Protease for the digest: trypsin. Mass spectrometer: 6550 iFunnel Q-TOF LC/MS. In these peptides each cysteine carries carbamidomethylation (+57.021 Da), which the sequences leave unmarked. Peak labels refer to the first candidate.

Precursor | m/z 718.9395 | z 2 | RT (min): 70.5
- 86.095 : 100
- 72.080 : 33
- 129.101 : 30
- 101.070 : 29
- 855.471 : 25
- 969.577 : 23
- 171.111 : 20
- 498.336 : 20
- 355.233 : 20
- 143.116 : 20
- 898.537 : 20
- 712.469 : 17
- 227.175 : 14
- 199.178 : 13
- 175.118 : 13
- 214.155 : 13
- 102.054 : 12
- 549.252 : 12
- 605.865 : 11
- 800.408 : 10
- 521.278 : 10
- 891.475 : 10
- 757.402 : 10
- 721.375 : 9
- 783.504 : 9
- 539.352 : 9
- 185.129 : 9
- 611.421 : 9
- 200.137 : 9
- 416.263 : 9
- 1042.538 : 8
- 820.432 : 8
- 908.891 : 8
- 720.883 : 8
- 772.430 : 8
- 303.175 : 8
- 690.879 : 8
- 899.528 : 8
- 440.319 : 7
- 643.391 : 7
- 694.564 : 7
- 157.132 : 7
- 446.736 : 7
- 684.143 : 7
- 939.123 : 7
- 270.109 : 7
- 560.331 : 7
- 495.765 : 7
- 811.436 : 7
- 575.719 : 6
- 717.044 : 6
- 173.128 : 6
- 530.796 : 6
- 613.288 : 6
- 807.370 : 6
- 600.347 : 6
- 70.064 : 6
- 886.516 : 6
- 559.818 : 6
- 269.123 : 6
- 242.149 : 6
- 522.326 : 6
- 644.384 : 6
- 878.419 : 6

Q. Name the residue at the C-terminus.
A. R, arginine.

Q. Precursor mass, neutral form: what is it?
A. A neutral mass of 1435.864 Da follows from (m/z − 1.00728) × 2.

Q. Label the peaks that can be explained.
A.
175.118  y1 +R
498.336  y4 +PLL
611.421  y5 +L
712.469  y6 +T
783.504  y7 +A
898.537  y8 +D
969.577  y9 +A
605.865  y11^2 +QL
227.175  b2 +LL
355.233  b3 +Q
539.352  b5 +LA
522.326  b5-NH3
199.178  a2
70.064  imm P
86.095  imm L/I
101.070  imm Q

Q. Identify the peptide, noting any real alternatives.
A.
1) LLQLADATLPLLR: 0.99

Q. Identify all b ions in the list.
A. b2, b3 and b5.

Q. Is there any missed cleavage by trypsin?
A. Zero missed sites.

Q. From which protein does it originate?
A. HTH-type transcriptional regulator MetR (HU747_21640, A0ABR6VCQ9), residues 65 to 77 (other genes whose proteins hold it: 1).